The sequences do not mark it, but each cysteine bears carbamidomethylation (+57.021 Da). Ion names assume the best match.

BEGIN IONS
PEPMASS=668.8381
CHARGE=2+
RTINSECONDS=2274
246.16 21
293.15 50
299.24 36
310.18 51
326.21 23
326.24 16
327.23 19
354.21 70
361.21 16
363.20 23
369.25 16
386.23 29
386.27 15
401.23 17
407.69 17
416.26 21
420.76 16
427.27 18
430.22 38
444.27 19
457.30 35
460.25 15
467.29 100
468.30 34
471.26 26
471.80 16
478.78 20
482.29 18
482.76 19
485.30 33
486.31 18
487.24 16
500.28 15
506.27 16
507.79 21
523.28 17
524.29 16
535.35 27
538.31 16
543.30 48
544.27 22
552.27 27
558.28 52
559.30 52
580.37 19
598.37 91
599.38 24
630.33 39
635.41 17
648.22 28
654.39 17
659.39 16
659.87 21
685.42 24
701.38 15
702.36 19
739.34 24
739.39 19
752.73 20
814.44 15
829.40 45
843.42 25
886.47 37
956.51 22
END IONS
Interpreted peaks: 310.18 is y2, 523.28 is y5, 739.34 is y7, 327.23 is b4, 485.30 is b6, 598.37 is b7, 685.42 is b8, 814.44 is b9, 956.51 is b11, 293.15 is y2-NH3, 363.20 is y3-H2O, 506.27 is y5-NH3, 467.29 is b6-H2O, 580.37 is b7-H2O, 299.24 is a4, 386.23 is a5, 457.30 is a6, 659.87 is precursor-H2O^2, 468.30 is b6-H2O+i, 599.38 is b7+i
Candidate peptides: {"GGVISAISEAAAQY": "99%"}
Elemental formula: C58H93N15O21
Monoisotopic mass: 1335.6670 Da
Precursor error: -4.0 ppm
Bonds covered: 7 of 13
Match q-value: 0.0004
Neutral mass: 1335.662 Da
Stretches of unproven order: G1-I4, S5-A6, Q13-Y14

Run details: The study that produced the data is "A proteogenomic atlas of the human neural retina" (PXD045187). The biological material was derived from Homo sapiens. Experimental condition: material: neural retina; clinical group: healthy (no visual impairment). Enzyme used for proteolysis: chymotrypsin. The data come from timsTOF Pro 2. Fragment m/z values are accurate only to about 0.5.